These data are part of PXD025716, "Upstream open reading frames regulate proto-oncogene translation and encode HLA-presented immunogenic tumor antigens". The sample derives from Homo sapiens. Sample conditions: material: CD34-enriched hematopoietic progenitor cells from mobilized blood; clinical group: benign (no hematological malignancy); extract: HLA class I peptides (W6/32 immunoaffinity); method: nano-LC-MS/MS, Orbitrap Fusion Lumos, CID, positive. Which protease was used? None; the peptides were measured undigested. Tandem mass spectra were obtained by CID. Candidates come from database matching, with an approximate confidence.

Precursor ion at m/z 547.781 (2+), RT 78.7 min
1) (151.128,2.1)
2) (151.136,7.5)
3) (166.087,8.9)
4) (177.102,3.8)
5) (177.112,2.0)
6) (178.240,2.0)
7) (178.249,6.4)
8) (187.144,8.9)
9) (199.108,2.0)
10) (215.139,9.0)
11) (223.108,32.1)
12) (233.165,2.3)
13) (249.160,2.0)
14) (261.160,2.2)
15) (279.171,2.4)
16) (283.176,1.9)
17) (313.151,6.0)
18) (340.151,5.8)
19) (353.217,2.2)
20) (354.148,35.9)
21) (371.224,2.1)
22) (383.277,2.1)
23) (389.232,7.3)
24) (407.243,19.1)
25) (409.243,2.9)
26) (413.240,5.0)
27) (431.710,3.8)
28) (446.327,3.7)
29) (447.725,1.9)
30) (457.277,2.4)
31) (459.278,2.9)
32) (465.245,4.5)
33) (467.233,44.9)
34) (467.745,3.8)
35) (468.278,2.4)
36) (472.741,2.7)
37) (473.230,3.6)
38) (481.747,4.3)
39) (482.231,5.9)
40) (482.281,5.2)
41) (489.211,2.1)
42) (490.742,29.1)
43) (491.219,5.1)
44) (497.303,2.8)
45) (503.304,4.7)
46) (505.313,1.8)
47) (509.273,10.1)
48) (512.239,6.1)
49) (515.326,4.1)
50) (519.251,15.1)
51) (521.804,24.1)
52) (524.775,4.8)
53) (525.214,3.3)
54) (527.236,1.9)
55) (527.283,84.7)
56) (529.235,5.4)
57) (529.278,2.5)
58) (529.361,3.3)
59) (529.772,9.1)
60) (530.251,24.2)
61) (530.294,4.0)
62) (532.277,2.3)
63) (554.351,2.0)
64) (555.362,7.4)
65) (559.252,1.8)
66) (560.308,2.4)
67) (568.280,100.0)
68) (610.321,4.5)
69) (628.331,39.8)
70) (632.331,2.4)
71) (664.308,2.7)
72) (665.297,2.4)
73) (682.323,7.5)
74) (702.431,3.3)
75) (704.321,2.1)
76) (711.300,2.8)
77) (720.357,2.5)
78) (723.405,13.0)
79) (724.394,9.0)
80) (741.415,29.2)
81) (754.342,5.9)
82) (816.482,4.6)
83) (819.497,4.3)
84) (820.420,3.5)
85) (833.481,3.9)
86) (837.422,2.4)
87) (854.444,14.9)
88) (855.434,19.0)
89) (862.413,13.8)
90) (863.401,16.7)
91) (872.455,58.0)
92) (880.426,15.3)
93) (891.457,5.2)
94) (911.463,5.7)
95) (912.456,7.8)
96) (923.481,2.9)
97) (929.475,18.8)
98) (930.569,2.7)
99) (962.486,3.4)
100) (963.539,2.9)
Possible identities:
#1 TLPTNTLMGF: 0.99
Formula: C49H79N11O15S; Backbone bonds with an ion: 7 of 9; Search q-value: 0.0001; Species: Homo sapiens; Neutral mass: 1093.547 Da; Order not fixed by the main ion series: T1-L2, P3-T4
Fragment annotation:
y1	166.087
a2	187.144
int PT	199.108
b2	215.139
y2	223.108
int PTN	313.151
y3	354.148
b4	413.240
y4	467.233
b5-18	509.273
b5	527.283
y5	568.280
b6-18	610.321
b6	628.331
y6-18	664.308
y6-17	665.297
y6	682.323
b7-18	723.405
b7-17	724.394
b7	741.415
b8-18	854.444
b8-17	855.434
y8-18	862.413
y8-17	863.401
b8	872.455
y8	880.426
b9-18	911.463
b9-17	912.456
b9	929.475